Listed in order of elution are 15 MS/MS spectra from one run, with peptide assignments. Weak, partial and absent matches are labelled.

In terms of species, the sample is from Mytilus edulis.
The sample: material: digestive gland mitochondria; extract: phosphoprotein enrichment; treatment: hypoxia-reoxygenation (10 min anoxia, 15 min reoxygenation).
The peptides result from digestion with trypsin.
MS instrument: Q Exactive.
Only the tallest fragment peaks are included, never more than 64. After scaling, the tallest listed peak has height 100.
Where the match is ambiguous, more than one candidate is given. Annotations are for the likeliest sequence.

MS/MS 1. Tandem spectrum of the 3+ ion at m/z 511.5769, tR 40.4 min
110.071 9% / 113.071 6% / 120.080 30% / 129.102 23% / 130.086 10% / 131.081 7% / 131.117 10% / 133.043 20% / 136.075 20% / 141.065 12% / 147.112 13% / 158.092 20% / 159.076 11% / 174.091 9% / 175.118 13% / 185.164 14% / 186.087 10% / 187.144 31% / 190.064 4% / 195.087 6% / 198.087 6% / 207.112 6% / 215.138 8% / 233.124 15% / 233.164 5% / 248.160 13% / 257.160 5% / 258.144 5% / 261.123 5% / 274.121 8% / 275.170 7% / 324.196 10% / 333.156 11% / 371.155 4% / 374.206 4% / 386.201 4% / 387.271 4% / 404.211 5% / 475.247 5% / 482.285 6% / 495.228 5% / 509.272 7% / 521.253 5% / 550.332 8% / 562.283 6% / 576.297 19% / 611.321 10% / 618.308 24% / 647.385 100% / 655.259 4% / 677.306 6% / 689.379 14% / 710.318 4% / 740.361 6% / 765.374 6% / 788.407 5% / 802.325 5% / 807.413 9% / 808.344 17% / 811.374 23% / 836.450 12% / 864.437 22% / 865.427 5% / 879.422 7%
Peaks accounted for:
y1 +K 147.112
y2 +T 248.160
y5 +GSE 521.253
y6 +P 618.308
y7 +F 765.374
y8 +N 879.422
y13++ 710.318
b2 +IC[Carbamidomethyl] 274.121
y1-H2O 129.102
y1-NH3 130.086
a3 333.156
imm H 110.071
imm F 120.080
imm C(cam) 133.043
Interpretation: IC[Carbamidomethyl]SVGHNFPGSETK (99%)

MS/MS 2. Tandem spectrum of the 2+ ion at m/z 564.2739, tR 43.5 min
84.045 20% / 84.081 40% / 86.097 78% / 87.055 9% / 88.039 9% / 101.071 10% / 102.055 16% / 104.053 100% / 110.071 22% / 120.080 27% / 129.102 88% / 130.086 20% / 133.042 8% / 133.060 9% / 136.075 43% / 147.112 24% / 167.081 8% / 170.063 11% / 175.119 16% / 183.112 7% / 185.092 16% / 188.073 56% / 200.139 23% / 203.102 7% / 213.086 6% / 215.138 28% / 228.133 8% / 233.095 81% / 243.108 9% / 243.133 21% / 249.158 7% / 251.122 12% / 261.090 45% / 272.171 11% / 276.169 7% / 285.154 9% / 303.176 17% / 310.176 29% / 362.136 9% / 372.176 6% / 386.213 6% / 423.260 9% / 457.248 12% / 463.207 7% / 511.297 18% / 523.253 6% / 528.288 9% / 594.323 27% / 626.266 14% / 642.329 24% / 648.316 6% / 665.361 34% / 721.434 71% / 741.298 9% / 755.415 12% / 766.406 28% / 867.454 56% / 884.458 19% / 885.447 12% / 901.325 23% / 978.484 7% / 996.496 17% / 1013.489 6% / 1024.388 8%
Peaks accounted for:
y1 +K 147.112
y2 +Y 310.176
y3 +L 423.260
y5 +GN 594.323
y6 +A 665.361
y7 +T 766.406
y8 +T 867.454
y9 +E 996.496
b2 +ME 261.090
b3 +T 362.136
y1-H2O 129.102
y1-NH3 130.086
y9-H2O 978.484
a2 233.095
TT-H2O internal 185.092
NL-CO internal 200.139
TT internal 203.102
NL internal 228.133
AGN internal 243.108
GNL internal 285.154
imm E-H2O 84.045
imm K-NH3 84.081
imm L/I 86.097
imm N 87.055
imm E 102.055
imm M 104.053
imm Y 136.075
Interpretation: METTAGNLYK (99%)

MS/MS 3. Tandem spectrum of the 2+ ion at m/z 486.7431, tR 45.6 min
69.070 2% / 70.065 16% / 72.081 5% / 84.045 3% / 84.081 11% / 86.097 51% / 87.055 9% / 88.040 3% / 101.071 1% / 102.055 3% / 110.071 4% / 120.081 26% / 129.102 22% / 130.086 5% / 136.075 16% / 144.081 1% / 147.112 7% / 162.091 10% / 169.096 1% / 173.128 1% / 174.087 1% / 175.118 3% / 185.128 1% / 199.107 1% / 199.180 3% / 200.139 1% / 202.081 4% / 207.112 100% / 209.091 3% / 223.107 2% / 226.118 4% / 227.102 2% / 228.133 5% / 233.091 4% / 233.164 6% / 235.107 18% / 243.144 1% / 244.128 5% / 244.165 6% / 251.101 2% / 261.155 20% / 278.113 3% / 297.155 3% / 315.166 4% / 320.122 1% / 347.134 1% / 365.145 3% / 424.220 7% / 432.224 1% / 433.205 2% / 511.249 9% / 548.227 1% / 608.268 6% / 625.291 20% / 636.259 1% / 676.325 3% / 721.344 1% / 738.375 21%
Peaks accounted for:
y1 +K 147.112
y2 +N 261.155
y3 +Y 424.220
y4 +S 511.249
y5 +N 625.291
y6 +I 738.375
b2 +SF 235.107
y1-H2O 129.102
y1-NH3 130.086
y2-H2O 243.144
y2-NH3 244.128
y5-NH3 608.268
y6-NH3 721.344
a2 207.112
NS-CO internal 174.087
IN-CO internal 200.139
NS internal 202.081
SY-CO internal 223.107
IN internal 228.133
SY-H2O internal 233.091
SY internal 251.101
YN internal 278.113
INS-H2O internal 297.155
INS internal 315.166
NSY-H2O internal 347.134
NSY internal 365.145
imm K-NH3 84.081
imm L/I 86.097
imm N 87.055
imm F 120.081
imm Y 136.075
Interpretation: SFINSYNK (99%)

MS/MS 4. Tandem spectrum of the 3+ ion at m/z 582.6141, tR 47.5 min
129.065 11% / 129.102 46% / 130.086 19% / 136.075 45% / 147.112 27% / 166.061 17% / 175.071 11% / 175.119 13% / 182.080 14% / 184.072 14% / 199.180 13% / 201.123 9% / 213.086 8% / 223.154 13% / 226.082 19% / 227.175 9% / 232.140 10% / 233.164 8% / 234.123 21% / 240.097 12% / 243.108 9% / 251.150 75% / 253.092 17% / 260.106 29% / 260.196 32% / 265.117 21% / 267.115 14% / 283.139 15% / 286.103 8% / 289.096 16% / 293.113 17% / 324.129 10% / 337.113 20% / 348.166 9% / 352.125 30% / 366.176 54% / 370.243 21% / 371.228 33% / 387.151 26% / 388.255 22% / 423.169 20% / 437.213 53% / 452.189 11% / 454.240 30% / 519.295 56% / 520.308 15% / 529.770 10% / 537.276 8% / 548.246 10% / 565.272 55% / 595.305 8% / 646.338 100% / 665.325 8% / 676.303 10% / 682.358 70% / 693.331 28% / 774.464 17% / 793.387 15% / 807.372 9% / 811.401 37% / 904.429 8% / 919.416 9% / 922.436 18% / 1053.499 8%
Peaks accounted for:
y1 +K 147.112
y2 +L 260.196
y3 +Q 388.255
y4 +M 519.295
y5 +Y 682.358
y6 +E 811.401
y8 +NQ 1053.499
b2 +LH 251.150
b3 +D 366.176
b4 +A 437.213
b5 +Q 565.272
b5++ 283.139
b6 +Q 693.331
b7 +N 807.372
y1-H2O 129.102
y1-NH3 130.086
y3-H2O 370.243
y3-NH3 371.228
y5-NH3 665.325
y6-H2O 793.387
y7-NH3 922.436
b3-H2O 348.166
b5-NH3 548.246
b6-NH3 676.303
a2 223.154
a5 537.276
QN internal 243.108
HD internal 253.092
MQ internal 260.106
EY-CO internal 265.117
EY internal 293.113
HDA internal 324.129
YMQ internal 423.169
HDAQ internal 452.189
imm Y 136.075
Interpretation: LHDAQQNQEYMQLK (99%)

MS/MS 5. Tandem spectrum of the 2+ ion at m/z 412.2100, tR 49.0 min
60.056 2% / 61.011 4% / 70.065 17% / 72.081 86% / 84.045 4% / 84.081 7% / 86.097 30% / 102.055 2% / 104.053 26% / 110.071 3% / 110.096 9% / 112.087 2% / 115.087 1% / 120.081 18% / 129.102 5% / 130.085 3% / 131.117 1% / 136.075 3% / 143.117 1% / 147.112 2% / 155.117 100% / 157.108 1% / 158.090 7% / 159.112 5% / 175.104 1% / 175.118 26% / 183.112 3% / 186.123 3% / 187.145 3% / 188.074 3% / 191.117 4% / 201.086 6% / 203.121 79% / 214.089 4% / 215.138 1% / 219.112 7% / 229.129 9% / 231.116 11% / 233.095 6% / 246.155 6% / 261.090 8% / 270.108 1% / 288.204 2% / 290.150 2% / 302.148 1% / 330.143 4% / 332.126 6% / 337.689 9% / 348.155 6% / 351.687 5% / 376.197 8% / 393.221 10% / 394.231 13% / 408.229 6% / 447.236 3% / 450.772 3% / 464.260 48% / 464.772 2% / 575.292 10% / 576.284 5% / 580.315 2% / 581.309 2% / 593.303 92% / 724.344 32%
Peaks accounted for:
y1 +R 175.118
y2 +A 246.155
y3 +F 393.221
y4 +A 464.260
y5 +E 593.303
y6 +M 724.344
b2 +VM 231.116
y1-H2O 157.108
y1-NH3 158.090
y2-NH3 229.129
y3-NH3 376.197
y4-NH3 447.236
y5-H2O 575.292
a2 203.121
AF-CO internal 191.117
EA internal 201.086
AF internal 219.112
ME-CO internal 233.095
ME internal 261.090
AFA internal 290.150
EAF-H2O internal 330.143
MEA internal 332.126
EAF internal 348.155
imm V 72.081
imm E-H2O 84.045
imm E 102.055
imm M 104.053
imm R-NH3 112.087
imm F 120.081
Interpretation: VMEAFAR (99%)

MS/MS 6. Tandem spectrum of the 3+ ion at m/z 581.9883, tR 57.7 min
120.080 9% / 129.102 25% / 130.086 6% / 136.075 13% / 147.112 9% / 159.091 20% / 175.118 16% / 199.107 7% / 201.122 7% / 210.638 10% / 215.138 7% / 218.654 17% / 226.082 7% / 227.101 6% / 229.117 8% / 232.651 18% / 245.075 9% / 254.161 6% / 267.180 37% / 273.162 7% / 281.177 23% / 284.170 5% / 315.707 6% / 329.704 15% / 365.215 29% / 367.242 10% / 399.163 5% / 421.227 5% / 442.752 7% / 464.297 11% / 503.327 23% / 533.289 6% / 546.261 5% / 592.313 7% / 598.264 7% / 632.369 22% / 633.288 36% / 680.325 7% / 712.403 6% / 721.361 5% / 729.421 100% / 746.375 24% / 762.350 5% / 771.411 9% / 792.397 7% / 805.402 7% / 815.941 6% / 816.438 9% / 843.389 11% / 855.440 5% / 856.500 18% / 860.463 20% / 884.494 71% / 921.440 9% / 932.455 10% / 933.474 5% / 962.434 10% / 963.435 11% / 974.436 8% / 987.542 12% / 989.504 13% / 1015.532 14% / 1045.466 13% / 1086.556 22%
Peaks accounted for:
y1 +R 175.118
y4 +SLK 503.327
y5 +E 632.369
y6 +P 729.421
y6++ 365.215
y7 +M 860.463
y8 +E 989.504
y9 +P 1086.556
y10++ +P 592.313
y14++ 815.941
b3 +LPR 367.242
b4 +P 464.297
b4++ 232.651
b5++ +P 281.177
b6++ +P 329.704
b8 +PE 884.494
b8++ 442.752
b9 +M 1015.532
a8 856.500
a9 987.542
PE-CO internal 199.107
SL internal 201.122
PE internal 227.101
PR internal 254.161
y14++ iso1 816.438
Interpretation: LPRPPPPEMPESLKR (99%)

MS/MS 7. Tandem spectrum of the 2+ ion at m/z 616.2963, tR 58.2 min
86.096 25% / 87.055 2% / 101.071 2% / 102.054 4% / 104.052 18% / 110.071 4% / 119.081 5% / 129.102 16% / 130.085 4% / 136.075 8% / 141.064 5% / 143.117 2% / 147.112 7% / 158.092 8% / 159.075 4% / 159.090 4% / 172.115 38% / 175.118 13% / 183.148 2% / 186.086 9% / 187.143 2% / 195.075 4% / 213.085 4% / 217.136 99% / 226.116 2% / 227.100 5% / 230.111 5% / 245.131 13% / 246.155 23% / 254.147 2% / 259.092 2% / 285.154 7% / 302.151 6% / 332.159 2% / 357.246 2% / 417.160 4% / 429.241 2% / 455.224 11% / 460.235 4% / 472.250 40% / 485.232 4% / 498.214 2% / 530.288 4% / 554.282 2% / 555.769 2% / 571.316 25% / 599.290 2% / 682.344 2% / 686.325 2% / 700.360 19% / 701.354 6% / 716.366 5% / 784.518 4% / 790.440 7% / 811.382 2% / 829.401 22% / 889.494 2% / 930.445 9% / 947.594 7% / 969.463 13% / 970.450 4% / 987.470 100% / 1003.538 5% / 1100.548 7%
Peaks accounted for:
y1 +R 175.118
y2 +A 246.155
y4 +PE 472.250
y5 +V 571.316
y6 +E 700.360
y7 +E 829.401
y8 +T 930.445
y9 +G 987.470
y10 +I 1100.548
b2 +MI 245.131
b3 +G 302.151
y1-NH3 158.092
y4-NH3 455.224
y6-H2O 682.344
y7-H2O 811.382
y9-H2O 969.463
y9-NH3 970.450
y9-H2O++ 485.232
a2 217.136
GT-H2O internal 141.064
GT internal 159.075
PE internal 227.100
EE internal 259.092
GTEE internal 417.160
imm L/I 86.096
imm E 102.054
imm M 104.052
Interpretation: MIGTEEVPEAR (90%)

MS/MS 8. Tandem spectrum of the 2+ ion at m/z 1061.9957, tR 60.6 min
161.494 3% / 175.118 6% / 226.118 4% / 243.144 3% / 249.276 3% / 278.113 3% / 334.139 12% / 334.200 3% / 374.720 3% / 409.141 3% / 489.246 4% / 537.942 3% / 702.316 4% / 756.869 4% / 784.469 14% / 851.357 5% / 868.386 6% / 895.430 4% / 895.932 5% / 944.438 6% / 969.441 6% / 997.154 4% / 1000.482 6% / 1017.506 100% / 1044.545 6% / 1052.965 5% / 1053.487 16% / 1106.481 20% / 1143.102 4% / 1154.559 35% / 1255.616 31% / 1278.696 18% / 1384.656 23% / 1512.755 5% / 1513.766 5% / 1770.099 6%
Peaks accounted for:
y1 +R 175.118
y4 +ANE 489.246
y9 1017.506
y10 +H 1154.559
y11 +T 1255.616
y12 +E 1384.656
y13 +K 1512.755
y13++ 756.869
y15++ +YN 895.430
b3 +FAD 334.139
b7 868.386
b8 +T 969.441
b9 +H 1106.481
y9-NH3 1000.482
y16-NH3++ 944.438
b7-NH3 851.357
p-NH3++ 1053.487
NK internal 243.144
YN internal 278.113
y15++ iso1 895.932
y13 iso1 1513.766
Interpretation: FADYNKETHPNGFLANER (90%)

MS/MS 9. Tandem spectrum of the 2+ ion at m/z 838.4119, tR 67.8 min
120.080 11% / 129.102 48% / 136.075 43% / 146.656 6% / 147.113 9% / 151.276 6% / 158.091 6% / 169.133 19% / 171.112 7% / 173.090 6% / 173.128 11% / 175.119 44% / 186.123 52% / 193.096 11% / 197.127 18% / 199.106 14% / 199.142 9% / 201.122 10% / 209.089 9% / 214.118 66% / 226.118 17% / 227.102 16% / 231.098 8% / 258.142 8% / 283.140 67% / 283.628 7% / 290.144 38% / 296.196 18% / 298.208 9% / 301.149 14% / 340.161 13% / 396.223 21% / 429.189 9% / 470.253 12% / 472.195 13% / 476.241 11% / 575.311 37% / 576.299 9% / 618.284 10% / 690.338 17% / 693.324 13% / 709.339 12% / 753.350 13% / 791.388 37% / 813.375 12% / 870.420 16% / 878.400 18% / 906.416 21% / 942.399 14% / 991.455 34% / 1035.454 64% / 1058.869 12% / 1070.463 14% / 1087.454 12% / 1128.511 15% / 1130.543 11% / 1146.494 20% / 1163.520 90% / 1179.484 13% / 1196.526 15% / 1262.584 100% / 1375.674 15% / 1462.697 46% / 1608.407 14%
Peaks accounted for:
y1 +R 175.119
y4 +ATE 476.241
y5 +V 575.311
y6 +D 690.338
y7 +T 791.388
y8 +D 906.416
y9 +E 1035.454
y10 +Q 1163.520
y11 +V 1262.584
y12 +I 1375.674
y13 +S 1462.697
b2 +NV 214.118
b3 +S 301.149
y1-NH3 158.091
y10-NH3 1146.494
b3-H2O 283.140
b4-H2O 396.223
a2 186.123
VA internal 171.112
AT internal 173.090
SI-CO internal 173.128
SI internal 201.122
TE internal 231.098
Interpretation: NVSIVQEDTDVATER (99%)

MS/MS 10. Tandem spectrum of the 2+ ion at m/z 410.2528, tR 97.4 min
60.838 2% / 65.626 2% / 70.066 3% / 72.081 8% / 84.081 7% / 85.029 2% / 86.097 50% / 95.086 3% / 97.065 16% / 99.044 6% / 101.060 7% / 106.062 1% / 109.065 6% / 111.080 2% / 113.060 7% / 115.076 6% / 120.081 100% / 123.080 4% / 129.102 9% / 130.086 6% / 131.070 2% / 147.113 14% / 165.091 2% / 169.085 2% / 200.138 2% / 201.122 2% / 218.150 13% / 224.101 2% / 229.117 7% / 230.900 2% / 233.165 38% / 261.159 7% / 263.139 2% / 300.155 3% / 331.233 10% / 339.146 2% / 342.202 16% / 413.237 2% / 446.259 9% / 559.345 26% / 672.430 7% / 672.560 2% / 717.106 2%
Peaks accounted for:
y1 +K 147.113
y2 +A 218.150
y3 +L 331.233
y4 +D 446.259
y5 +L 559.345
y6 +L 672.430
b2 +FL 261.159
y1-H2O 129.102
y1-NH3 130.086
y2-H2O 200.138
y2-NH3 201.122
a2 233.165
LD internal 229.117
DLA internal 300.155
LLD internal 342.202
LDLA internal 413.237
imm K-NH3 84.081
imm L/I 86.097
imm F 120.081
Interpretation: FLLDLAK (35%) / FILDIAK (30%) / FLLDIAK (30%)
The I/L forms fit the peaks equally well.

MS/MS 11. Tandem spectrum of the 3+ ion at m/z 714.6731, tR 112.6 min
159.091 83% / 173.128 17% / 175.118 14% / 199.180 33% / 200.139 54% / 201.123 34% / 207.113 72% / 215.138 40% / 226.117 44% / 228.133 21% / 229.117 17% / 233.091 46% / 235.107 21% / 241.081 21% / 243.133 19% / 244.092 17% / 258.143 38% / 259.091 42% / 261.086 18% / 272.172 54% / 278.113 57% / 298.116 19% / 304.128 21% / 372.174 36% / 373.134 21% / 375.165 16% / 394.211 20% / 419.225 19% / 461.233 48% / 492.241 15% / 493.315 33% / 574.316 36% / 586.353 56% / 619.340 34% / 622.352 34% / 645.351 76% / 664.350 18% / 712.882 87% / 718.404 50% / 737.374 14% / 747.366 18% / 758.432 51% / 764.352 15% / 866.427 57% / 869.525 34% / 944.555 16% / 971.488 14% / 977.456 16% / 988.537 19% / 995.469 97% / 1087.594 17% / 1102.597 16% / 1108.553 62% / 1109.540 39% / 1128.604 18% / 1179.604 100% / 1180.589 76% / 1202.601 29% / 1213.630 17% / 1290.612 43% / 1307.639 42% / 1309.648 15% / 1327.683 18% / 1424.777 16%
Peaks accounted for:
y4 493.315
y5 +E 622.352
y6 +D 737.374
y7 +E 866.427
y8 +E 995.469
y9 +L 1108.553
y10 +A 1179.604
y11 +Q 1307.639
y12++ +W 747.366
b2 +YN 278.113
y8-H2O 977.456
y11-NH3 1290.612
b2-NH3 261.086
EEL internal 372.174
NEE internal 373.134
imm W 159.091
Interpretation: YNEELWQALEEDEFAKK (99%)

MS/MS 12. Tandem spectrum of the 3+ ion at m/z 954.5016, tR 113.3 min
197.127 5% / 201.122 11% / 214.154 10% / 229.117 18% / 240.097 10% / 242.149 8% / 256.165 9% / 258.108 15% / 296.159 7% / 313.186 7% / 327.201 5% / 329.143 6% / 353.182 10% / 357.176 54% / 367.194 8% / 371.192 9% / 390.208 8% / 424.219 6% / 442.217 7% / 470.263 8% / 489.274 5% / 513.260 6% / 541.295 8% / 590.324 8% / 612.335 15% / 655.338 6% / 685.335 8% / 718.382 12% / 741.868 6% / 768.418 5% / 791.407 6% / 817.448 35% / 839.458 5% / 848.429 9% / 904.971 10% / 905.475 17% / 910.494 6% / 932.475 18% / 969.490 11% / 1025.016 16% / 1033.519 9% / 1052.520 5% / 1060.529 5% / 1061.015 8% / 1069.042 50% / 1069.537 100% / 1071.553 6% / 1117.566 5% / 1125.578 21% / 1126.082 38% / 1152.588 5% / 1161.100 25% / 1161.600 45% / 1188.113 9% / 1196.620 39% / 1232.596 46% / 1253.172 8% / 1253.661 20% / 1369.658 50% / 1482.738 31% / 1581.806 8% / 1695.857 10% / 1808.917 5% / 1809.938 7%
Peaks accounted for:
y3 +NTR 390.208
y4 +V 489.274
y5 +T 590.324
y6 +Q 718.382
y7 +V 817.448
y8 +D 932.475
y9 +H 1069.537
y10 +Y 1232.596
y11 +H 1369.658
y11++ 685.335
y12 +L 1482.738
y12++ 741.868
y13 +V 1581.806
y13++ 791.407
y14 +N 1695.857
y14++ 848.429
y15 +L 1808.917
y15++ 904.971
y16++ +E 969.490
y17++ +Q 1033.519
y18++ +A 1069.042
y19++ +I 1125.578
y20++ +A 1161.100
y21++ +A 1196.620
y22++ +I 1253.172
b2 +VE 229.117
b3 +Q 357.176
b4 +I 470.263
b5 +A 541.295
b6 +A 612.335
y17-NH3++ 1025.016
y18-NH3++ 1060.529
y20-NH3++ 1152.588
y21-NH3++ 1188.113
a2 201.122
QI-CO internal 214.154
EQ-H2O internal 240.097
QI internal 242.149
IAA internal 256.165
EQ internal 258.108
QIA internal 313.186
LNV internal 327.201
AQE internal 329.143
EQI-H2O internal 353.182
EQI internal 371.192
y15++ iso1 905.475
y19++ iso1 1126.082
y20++ iso1 1161.600
Interpretation: VEQIAAIAQELNVLHYHDVQTVNTR (99%)

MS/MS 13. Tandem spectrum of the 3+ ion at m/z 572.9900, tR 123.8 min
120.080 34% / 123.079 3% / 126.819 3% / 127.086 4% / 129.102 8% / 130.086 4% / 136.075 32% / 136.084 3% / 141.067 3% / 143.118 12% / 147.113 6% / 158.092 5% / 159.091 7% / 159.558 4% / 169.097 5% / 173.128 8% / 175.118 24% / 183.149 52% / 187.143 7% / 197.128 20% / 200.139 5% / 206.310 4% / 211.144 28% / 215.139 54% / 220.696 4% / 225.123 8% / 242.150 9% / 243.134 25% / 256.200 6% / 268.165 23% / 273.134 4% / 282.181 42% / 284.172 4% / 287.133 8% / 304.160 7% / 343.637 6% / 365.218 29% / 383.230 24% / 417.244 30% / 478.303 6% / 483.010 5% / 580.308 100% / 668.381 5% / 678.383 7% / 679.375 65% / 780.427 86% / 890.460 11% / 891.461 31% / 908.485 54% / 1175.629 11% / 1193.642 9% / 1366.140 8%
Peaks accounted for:
y1 +R 175.118
y2 +E 304.160
y3 +L 417.244
y4 +Y 580.308
y5 +V 679.375
y6 +T 780.427
y7 +Q 908.485
y10 +ATL 1193.642
b2 +EL 243.134
y1-NH3 158.092
y2-NH3 287.133
y7-H2O 890.460
y7-NH3 891.461
y10-H2O 1175.629
b2-H2O 225.123
b7-H2O 678.383
a2 215.139
AP internal 169.097
PI-CO internal 183.149
PI internal 211.144
LQ internal 242.150
LAP internal 282.181
PIAT internal 383.230
imm Y 136.075
Interpretation: ELAPIATLQTVYLER (99%)

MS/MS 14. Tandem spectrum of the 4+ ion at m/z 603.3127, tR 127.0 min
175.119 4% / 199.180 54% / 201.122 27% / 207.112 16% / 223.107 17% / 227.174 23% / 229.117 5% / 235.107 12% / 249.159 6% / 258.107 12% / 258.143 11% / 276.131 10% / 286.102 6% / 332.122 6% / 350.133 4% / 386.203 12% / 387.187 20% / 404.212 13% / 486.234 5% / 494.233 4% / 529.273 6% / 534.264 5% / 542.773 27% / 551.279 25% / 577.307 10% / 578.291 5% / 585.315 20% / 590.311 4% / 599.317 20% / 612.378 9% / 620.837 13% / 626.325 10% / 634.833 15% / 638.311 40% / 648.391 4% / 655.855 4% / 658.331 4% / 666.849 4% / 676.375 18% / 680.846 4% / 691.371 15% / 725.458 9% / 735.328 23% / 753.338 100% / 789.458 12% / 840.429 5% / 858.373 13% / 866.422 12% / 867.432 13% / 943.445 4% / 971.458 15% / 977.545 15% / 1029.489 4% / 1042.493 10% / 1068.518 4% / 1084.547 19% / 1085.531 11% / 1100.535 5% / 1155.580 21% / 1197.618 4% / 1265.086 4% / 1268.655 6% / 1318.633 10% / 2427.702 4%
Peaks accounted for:
y3 +QEK 404.212
y4 +F 551.279
y5 +S 638.311
y6 +D 753.338
y7 +I 866.422
y8 +Y 1029.489
b2 +LL 227.174
b9 1084.547
b9++ 542.773
b10 +I 1197.618
b10++ 599.317
b11++ +I 655.855
b12++ +A 691.371
y2-H2O 258.143
y3-H2O 386.203
y3-NH3 387.187
y6-H2O 735.328
b10-H2O++ 590.311
a2 199.180
LS internal 201.122
AY-CO internal 207.112
ID internal 229.117
AY internal 235.107
QE internal 258.107
FQ internal 276.131
SDF-H2O internal 332.122
SDF internal 350.133
HENI internal 494.233
y7 iso1 867.432
Interpretation: LLSDFKHENIIAYIDSFQEK (99%)

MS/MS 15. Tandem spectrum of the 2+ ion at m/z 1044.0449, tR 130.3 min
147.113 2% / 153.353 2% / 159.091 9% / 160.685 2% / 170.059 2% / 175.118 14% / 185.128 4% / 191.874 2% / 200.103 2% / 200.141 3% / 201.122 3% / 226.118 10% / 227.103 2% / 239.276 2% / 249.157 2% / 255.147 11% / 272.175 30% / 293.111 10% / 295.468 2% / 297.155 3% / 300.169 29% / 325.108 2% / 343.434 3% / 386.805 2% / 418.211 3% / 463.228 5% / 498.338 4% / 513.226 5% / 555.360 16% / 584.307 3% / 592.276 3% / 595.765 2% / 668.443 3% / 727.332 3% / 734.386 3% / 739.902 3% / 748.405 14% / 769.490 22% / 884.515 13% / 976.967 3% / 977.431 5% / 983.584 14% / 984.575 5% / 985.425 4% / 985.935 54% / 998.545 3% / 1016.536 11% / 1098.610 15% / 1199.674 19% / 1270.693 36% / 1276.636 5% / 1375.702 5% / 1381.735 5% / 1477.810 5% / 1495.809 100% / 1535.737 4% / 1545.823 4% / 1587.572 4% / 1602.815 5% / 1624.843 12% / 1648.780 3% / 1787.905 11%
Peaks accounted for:
y1 +R 175.118
y4 +PLI 498.338
y5 +G 555.360
y6 +L 668.443
y7 +T 769.490
y8 +D 884.515
y9 +V 983.584
y10 +D 1098.610
y12 +AT 1270.693
y14 +PQ 1495.809
y14++ 748.405
y15 +E 1624.843
y16 +Y 1787.905
b2 +WL 300.169
b3 +Y 463.228
b4 +E 592.276
y13-NH3 1381.735
a2 272.175
QA internal 200.103
PQ internal 226.118
EP internal 227.103
YE internal 293.111
PQA internal 297.155
PQATD internal 513.226
imm W 159.091
Interpretation: WLYEPQATDVDTLGPLIR (99%)